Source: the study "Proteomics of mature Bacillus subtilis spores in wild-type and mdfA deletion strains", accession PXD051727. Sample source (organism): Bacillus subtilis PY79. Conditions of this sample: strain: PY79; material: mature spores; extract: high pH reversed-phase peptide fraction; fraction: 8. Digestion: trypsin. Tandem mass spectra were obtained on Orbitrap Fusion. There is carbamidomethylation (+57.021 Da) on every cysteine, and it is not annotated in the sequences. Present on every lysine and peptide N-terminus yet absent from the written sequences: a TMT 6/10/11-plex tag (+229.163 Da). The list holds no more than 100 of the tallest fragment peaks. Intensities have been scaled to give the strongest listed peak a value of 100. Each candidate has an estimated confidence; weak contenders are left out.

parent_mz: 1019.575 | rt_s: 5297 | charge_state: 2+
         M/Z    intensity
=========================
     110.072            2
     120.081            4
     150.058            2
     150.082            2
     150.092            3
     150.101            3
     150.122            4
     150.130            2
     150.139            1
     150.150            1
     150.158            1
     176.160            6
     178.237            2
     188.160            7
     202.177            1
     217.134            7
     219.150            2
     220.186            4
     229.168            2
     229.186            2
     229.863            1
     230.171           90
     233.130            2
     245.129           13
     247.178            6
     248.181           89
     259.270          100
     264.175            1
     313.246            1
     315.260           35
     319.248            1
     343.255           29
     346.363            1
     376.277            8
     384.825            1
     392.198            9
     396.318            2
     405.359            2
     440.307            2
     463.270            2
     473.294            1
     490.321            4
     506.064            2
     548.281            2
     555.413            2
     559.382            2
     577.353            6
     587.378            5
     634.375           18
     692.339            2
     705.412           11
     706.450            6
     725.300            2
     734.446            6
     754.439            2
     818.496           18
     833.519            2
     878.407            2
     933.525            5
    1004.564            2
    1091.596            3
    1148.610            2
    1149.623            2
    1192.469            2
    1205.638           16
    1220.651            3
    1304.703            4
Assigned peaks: whole tag (230.171), a1 (315.260), b1 (343.255), y6 (818.496), y4 (634.375), y11 (1205.638), y5 (705.412), int PFF (392.198), y1 (376.277), b4 (734.446), y3 (577.353), a4 (706.450), y7 (933.525), b3 (587.378), y2 (490.321), immonium F (120.081), y12 (1304.703), b10 (1220.651), y9 (1091.596), y8 (1004.564), a3 (559.382), b2 (440.307), y10 iso1 (1149.623), y10 (1148.610), b5 (833.519), y2-NH3 (473.294)
Putative IDs:
  IPFFVGGSADLAGSNK (0.99)
Modified residues: only the fixed ones; Molecular formula: C88[13C]8H150N20[15N]2O26; Calculated mass: 2037.1301 Da; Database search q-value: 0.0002; Precursor neutral mass: 2037.135 Da; Order not shown by the fragments: none